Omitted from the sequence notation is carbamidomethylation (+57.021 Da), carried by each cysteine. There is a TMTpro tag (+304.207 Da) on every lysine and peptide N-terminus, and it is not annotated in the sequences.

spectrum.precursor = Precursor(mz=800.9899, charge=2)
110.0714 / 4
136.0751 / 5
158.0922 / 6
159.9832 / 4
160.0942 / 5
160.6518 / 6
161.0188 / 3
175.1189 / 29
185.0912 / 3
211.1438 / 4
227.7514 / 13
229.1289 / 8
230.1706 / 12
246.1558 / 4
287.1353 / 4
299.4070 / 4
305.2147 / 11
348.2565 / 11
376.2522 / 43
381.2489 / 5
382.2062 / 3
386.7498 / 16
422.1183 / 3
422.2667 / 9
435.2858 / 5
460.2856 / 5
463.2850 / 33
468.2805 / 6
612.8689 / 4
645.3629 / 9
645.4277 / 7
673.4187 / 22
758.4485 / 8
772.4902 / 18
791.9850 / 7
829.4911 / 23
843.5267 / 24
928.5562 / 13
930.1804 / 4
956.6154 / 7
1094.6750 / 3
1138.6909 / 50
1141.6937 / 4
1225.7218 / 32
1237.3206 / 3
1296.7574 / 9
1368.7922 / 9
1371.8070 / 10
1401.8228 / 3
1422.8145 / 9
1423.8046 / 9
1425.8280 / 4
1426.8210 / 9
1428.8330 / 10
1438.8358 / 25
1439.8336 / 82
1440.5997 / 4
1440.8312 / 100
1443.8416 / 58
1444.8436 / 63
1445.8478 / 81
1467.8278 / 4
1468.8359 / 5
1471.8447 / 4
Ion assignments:
y1: 175.12
y2: 246.16
y4: 460.29
y6: 645.36
y7: 758.45
y8: 829.49
y9: 928.56
y11: 1138.69
y12: 1225.72
b1: 376.25
b2: 463.29
b4: 673.42
b5: 772.49
b6: 843.53
b7: 956.62
b9: 1141.69
y1-NH3: 158.09
y2-NH3: 229.13
a1: 348.26
a2: 435.29
a4: 645.43
parent-H2O 2+: 791.99
internal-GQT: 287.14
internal-PLVA: 381.25
cleaved tag: 305.21
Assignment: ASPLVAIGQTLAR
Reliability: almost certain
Not ruled out: none
Mods: only the fixed ones; Explained intensity: 39%; Bonds covered: 9 of 12; Protein: Ribosome biogenesis protein SLX9 homolog (SLX9, Q9NSI2); Position in protein: 208-220; Organism: Homo sapiens; Precursor neutral mass: 1599.965 Da; Order not fixed by the main ion series: P3-L4, G8-Q9, T10-L11

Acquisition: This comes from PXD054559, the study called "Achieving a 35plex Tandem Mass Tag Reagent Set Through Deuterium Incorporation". Species of origin: Homo sapiens. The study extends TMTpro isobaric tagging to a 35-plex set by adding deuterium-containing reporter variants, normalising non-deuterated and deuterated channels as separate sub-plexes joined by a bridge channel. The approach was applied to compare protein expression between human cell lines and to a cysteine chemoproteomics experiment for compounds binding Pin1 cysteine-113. Sample details: material: cells. For digestion, trypsin was used. Peptides were fragmented with HCD.